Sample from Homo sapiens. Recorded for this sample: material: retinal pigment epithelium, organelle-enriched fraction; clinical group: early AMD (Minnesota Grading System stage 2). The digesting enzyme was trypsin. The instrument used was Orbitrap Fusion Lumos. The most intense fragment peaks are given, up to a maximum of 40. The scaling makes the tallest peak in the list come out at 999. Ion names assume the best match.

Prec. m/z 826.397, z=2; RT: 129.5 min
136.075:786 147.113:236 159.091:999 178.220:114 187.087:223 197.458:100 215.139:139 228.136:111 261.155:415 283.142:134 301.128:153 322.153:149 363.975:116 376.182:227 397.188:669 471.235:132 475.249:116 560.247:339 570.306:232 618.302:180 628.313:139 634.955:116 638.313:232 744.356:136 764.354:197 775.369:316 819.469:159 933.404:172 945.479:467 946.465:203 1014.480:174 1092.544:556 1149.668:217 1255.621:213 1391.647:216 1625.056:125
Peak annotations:
- 147.113: y1+
- 261.155: y2+
- 376.182: y3+
- 475.249: y4+
- 638.313: y5+
- 775.369: y6+
- 945.479: y8+
- 1092.544: y9+
- 1255.621: y10+
- 628.313: y10++
- 397.188: b3+
- 560.247: b4+
- 1014.480: b8+
- 1391.647: b11+
- 301.128: int. HY
- 471.235: int. GLHY
- 136.075: immonium Y
- 159.091: immonium W
Call: (-18.01)-EVWYFGLHYVDNK - 0.75